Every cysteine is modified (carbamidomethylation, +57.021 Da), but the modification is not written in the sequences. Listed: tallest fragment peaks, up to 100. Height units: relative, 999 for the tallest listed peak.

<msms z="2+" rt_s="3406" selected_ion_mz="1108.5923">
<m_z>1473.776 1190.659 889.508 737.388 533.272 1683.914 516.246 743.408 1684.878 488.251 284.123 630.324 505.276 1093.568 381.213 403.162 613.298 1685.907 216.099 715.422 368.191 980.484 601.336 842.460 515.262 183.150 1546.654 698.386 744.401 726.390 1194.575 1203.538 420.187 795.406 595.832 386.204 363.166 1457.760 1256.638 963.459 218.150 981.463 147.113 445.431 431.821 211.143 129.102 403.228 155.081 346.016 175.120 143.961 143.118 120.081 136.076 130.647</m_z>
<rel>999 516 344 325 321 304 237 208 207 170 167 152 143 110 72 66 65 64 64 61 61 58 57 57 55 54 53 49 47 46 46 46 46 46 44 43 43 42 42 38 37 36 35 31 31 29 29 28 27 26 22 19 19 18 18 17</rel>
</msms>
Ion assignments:
120.081 → imm(F)
129.102 → y1-H2O
136.076 → imm(Y)
143.118 → a2
147.113 → y1
155.081 → internal-PG
183.150 → internal-PI-CO
211.143 → internal-PI
216.099 → internal-TN
218.150 → y2
284.123 → internal-PGE
363.166 → internal-TNF
368.191 → b4-H2O
381.213 → y3
386.204 → b4
505.276 → a5
515.262 → b5-H2O
516.246 → b5-NH3
533.272 → b5
595.832 → y11++
613.298 → b6-NH3
630.324 → b6
726.390 → b7-NH3
737.388 → y14++
743.408 → b7
842.460 → y16++
889.508 → y8
1190.659 → y11
1473.776 → y14
1683.914 → y16
Top hit: GITNFPIPGEPGFPLNAIYAK
ID confidence: strong
Modifications: none
Elemental formula: C106H158N24O28
Theoretical neutral mass: 2215.1677 Da
Intensity explained: 76%
Cleavages seen: 9 of 20
Organism: Homo sapiens
Residues whose order the peaks leave open: G1-N4, P8-E10, P11-F13, P14-I18

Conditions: The origin of the sample is Homo sapiens. Fragmentation technique: HCD.